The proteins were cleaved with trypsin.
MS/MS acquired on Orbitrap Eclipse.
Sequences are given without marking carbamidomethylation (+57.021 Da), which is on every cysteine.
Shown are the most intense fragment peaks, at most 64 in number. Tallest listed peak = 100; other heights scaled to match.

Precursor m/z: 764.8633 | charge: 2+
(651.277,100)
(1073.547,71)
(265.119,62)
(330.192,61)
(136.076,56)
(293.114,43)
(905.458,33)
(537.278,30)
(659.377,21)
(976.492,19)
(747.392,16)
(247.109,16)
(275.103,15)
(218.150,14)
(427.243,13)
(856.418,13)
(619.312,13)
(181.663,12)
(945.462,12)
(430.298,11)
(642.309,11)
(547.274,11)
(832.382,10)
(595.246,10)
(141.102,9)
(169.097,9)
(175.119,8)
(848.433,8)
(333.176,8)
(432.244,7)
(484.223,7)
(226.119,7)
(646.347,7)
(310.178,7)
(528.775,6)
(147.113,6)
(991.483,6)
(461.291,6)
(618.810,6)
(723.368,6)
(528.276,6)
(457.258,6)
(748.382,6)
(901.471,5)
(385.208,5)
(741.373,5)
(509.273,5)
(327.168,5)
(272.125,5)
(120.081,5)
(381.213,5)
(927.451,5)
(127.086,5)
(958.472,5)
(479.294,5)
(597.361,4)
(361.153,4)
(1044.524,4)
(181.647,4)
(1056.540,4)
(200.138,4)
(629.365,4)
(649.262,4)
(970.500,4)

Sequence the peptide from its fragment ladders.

The 2+ precursor ion, m/z 764.8633, has neutral mass 1527.712 Da.

y series | from C-terminus | start H2O + H+ (19.018):
y1 147.113: +128.095 = K
y2 218.150: +71.037 = A
y3 333.176: +115.026 = D
y4 432.244: +99.068 = V
y5 547.274: +115.030 = D
y6 646.347: +99.073 = V
y7 747.392: +101.045 = T
y8 848.433: +101.041 = T
y9 905.458: +57.025 = G
y10 976.492: +71.034 = A
y11 1073.547: +97.055 = P
Step from the final y ion to the whole peptide (MH+): 455.17 = an open gap

The steps fix [gap 455.17]PAGTTVDVDAK, where a mass stands for residues that they leave open.

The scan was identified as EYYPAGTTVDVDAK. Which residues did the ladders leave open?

EYY accounts for the 455.17 gap (calc. 455.169).
Whole peptide: calculated 1527.709 Da, measured 1527.712.

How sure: 0.99
Fragment matches: {"1073.547": "y11", "265.119": "a2", "136.076": "imm(Y)", "293.114": "b2", "905.458": "y9", "537.278": "y11(2+)", "976.492": "y10", "747.392": "y7", "275.103": "b2-H2O", "218.150": "y2", "547.274": "y5", "141.102": "internal-PA-CO", "169.097": "internal-PA", "848.433": "y8", "333.176": "y3", "432.244": "y4", "226.119": "internal-PAG", "646.347": "y6", "528.775": "y11-H2O(2+) M+1", "147.113": "y1", "618.810": "y12(2+)", "528.276": "y11-H2O(2+)", "327.168": "internal-PAGT", "200.138": "y2-H2O"}